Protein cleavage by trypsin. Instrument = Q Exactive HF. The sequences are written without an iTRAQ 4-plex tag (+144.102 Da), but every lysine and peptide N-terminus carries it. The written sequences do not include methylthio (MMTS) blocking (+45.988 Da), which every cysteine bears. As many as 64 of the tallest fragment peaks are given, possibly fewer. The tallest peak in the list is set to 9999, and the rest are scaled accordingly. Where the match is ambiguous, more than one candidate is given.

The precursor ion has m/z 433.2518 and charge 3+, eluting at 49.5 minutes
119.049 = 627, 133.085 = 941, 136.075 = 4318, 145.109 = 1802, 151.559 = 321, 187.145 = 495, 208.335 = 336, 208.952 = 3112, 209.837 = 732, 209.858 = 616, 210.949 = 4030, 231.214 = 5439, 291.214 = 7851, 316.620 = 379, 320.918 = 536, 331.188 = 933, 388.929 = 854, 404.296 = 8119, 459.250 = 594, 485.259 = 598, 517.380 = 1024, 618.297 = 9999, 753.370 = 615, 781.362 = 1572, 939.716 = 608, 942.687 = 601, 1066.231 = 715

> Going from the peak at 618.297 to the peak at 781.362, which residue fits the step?
Observed 163.065, residue mass 163.063, matched to tyrosine (Y).

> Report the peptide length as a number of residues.
Residue count: 8.

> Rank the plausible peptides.
WATDYLLK
Assignment confidence: 0.99

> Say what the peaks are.
136.075 [imm(Y)]; 145.109 [intact tag]; 291.214 [y1]; 331.188 [b1]; 404.296 [y2]; 485.259 [b3-H2O]; 517.380 [y3]; 618.297 [b4]; 753.370 [a5]; 781.362 [b5]